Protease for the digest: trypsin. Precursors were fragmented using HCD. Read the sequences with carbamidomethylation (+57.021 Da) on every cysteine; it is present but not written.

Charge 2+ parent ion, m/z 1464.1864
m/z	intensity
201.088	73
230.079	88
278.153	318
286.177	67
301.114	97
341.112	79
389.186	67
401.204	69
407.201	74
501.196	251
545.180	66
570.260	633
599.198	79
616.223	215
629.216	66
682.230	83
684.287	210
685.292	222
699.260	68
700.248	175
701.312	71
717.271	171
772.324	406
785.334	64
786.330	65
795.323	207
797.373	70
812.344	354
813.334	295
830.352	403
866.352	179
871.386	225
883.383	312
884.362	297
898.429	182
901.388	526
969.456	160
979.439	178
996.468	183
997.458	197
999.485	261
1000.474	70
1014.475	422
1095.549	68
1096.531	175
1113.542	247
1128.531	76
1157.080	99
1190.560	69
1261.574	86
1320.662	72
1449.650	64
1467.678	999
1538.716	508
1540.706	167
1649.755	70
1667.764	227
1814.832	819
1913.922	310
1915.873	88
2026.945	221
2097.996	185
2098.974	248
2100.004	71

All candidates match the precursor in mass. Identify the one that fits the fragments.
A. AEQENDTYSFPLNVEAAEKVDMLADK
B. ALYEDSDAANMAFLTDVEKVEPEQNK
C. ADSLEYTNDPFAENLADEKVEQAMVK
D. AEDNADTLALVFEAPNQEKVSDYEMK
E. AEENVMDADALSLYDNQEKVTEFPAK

AEDNADTLALVFEAPNQEKVSDYEMK, candidate D. The b and y ion matches total 1 for A, 0 for B, 0 for C, 23 for D and 1 for E.

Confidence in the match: confident, 99%
Ions assigned:
201.088: b2
230.079: DN internal
278.153: y2
286.177: TLA internal
301.114: DNA internal
389.186: y3-H2O
401.204: ADTL internal
407.201: y3
501.196: b5
570.260: y4
599.198: b6-NH3
616.223: b6
685.292: y5
699.260: b7-H2O
700.248: b7-NH3
717.271: b7
772.324: y6
812.344: b8-H2O
813.334: b8-NH3
830.352: b8
871.386: y7
883.383: b9-H2O
884.362: b9-NH3
901.388: b9
996.468: b10-H2O
997.458: b10-NH3
999.485: y8
1014.475: b10
1095.549: b11-H2O
1096.531: b11-NH3
1113.542: b11
1128.531: y9
1449.650: y12-H2O
1467.678: y12
1538.716: y13
1540.706: b15-NH3
1649.755: y14-H2O
1667.764: y14
1814.832: y15
1913.922: y16
2026.945: y17
2097.996: y18